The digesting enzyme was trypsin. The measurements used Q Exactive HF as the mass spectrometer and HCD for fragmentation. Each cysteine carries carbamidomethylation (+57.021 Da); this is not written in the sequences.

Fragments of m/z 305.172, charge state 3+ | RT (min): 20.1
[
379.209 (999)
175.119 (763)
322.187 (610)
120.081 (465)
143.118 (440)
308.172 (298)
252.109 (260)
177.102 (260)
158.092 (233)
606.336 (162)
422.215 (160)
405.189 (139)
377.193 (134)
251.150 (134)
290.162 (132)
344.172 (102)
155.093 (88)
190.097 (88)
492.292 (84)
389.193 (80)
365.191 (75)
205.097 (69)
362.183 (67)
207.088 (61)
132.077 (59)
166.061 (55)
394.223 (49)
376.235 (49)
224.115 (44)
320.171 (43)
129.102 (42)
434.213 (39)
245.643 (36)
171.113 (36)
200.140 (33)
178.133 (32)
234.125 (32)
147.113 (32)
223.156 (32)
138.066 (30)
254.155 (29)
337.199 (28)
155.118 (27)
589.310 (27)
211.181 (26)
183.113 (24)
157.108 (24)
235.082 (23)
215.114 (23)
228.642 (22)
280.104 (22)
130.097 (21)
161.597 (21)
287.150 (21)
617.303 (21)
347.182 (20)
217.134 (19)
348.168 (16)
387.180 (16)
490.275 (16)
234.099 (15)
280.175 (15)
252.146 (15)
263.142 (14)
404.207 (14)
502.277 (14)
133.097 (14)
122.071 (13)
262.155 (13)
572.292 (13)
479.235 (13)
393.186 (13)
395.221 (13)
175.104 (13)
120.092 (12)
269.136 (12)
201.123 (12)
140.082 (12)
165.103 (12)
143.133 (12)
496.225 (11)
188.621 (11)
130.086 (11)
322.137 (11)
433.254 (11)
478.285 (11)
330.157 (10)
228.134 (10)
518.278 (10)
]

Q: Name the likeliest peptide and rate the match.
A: GLHNLGFR
Estimated probability: 0.99
Lower-ranked matches: -

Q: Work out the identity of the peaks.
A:
m/z 379.209: y3
m/z 175.119: y1
m/z 322.187: y2
m/z 120.081: immonium F
m/z 143.118: a2
m/z 308.172: b3
m/z 252.109: internal HN
m/z 177.102: internal GF-CO
m/z 158.092: y1-NH3
m/z 606.336: y5
m/z 422.215: b4
m/z 405.189: b4-NH3
m/z 251.150: internal LH
m/z 290.162: b3-H2O
m/z 492.292: y4
m/z 365.191: internal LHN
m/z 205.097: internal GF
m/z 362.183: y3-NH3
m/z 394.223: a4
m/z 224.115: internal HN-CO
m/z 171.113: b2
m/z 200.140: internal NL-CO
m/z 223.156: internal LH-CO
m/z 589.310: y5-NH3
m/z 157.108: y1-H2O
m/z 161.597: y2^2+
m/z 280.175: a3
m/z 404.207: b4-H2O
m/z 228.134: internal NL

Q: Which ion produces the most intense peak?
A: The peak at m/z 379.209 belongs to y3, i.e. the last 3 residues (GFR), charge 1+.